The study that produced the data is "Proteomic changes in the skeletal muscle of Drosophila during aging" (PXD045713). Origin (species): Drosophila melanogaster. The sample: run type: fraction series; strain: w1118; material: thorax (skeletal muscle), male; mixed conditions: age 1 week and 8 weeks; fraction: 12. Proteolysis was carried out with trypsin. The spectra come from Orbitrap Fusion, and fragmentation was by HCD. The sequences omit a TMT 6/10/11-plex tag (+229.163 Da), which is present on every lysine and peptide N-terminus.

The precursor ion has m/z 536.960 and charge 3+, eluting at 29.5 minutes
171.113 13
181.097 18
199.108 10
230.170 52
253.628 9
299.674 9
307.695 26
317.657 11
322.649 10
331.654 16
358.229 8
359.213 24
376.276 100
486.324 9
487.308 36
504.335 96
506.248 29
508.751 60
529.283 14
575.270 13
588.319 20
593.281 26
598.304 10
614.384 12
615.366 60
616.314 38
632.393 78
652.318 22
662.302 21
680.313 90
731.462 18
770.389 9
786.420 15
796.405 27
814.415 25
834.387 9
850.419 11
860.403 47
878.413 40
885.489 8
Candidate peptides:
1) EM(+15.99)SSPTVQQK, 99%
PTMs: oxidation on M2 | Molecular formula: C62[13C]8H119N15[15N]2O23S | Calculated monoisotopic mass: 1607.8595 Da | Explained intensity: 78% | Bond coverage: 8 of 9 | Neutral mass: 1607.858 Da
Marked peaks:
171.113 13 internal PT-CO
181.097 18 internal PT-H2O
199.108 10 internal PT
230.170 52 intact tag
253.628 9 ?
299.674 9 ?
307.695 26 ?
317.657 11 ?
322.649 10 ?
331.654 16 ?
358.229 8 ?
359.213 24 b1
376.276 100 y1
486.324 9 y2-H2O
487.308 36 y2-NH3
504.335 96 y2
506.248 29 b2
508.751 60 ?
529.283 14 b3-CH4SO
575.270 13 b3-H2O
588.319 20 ?
593.281 26 b3
598.304 10 ?
614.384 12 y3-H2O
615.366 60 y3-NH3
616.314 38 b4-CH4SO
632.393 78 y3
652.318 22 a4
662.302 21 b4-H2O
680.313 90 b4
731.462 18 y4
770.389 9 ?
786.420 15 ?
796.405 27 ?
814.415 25 b6-CH4SO
834.387 9 ?
850.419 11 a6
860.403 47 b6-H2O
878.413 40 b6
885.489 8 ?